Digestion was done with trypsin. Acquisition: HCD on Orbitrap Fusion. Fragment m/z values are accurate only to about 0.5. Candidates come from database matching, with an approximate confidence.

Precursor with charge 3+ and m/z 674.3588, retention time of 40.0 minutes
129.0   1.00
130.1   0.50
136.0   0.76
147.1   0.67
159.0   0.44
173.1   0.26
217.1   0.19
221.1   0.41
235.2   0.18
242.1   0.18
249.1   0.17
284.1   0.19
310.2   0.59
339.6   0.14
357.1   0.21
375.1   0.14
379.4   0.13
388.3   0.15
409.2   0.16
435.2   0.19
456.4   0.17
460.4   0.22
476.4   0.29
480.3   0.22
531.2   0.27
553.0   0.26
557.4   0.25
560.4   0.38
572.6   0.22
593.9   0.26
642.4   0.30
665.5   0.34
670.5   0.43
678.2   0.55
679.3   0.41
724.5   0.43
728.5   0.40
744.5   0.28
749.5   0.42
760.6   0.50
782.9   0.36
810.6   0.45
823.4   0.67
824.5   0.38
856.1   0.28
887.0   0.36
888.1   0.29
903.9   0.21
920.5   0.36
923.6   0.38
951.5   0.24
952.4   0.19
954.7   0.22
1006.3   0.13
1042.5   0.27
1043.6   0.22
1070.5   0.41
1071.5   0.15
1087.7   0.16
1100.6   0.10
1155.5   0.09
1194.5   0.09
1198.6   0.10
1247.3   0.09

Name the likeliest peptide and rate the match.
1) RNFLFASSFKGNTQIYK - 0.99

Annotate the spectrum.
147.1 y_1+ | 310.2 y_2+ | 823.4 y_7+ | 951.5 y_8+ | 476.4 y_8++ | 531.2 b_4+ | 339.6 b_5++ | 749.5 b_6+ | 375.1 b_6++ | 923.6 b_8+ | 1070.5 b_9+ | 1198.6 b_10+ | 129.0 a_1+ or y_1-H2O+ | 136.0 immonium Y | 824.5 y_7+ M+1 | 1071.5 b_9+ M+1

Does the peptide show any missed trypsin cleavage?
Cleavage was missed after R1 and K10, for a total of 2.

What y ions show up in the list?
y1, y2, y7 and y8.